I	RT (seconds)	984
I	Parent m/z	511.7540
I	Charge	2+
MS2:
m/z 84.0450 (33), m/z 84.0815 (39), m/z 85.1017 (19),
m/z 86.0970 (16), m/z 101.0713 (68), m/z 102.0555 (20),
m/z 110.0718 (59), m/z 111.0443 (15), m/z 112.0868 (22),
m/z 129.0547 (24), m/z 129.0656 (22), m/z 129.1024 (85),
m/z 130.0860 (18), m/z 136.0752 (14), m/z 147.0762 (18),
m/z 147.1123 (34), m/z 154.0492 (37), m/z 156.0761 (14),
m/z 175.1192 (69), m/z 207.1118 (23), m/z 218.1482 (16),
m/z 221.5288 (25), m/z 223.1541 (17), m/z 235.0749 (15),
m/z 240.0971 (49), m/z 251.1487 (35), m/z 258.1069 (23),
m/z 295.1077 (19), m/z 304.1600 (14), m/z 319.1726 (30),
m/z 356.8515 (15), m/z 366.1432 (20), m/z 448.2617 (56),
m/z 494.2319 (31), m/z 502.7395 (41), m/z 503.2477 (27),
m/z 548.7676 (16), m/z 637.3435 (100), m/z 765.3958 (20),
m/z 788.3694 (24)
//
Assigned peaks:
175.12,y1
304.16,y2
637.34,y5
319.17,y5²⁺
765.40,y6
258.11,b2
240.10,b2-H2O
102.06,a1
84.05,imm. E-H2O
101.07,imm. Q
110.07,imm. H
112.09,imm. R-NH3
Peptide matches:
1. EQQPHVER (95%)
Modifications: none | Formula: C42H67N15O15 | Backbone bonds with an ion: 4 of 7 | Protein match: Protein KHNYN (KHNYN, O15037) | Residues: 26-33 | Species: Homo sapiens | Precursor neutral mass: 1021.493 Da | Order not fixed by the main ion series: E1-Q2, P4-V6

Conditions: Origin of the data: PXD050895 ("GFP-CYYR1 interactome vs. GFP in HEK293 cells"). Material from Homo sapiens was analysed. Sample details: strain: HEK293; material: cell lysate; extract: GFP-Trap affinity pull-down. Enzyme used for proteolysis: trypsin. The measurements used Q Exactive HF-X as the mass spectrometer and HCD for fragmentation.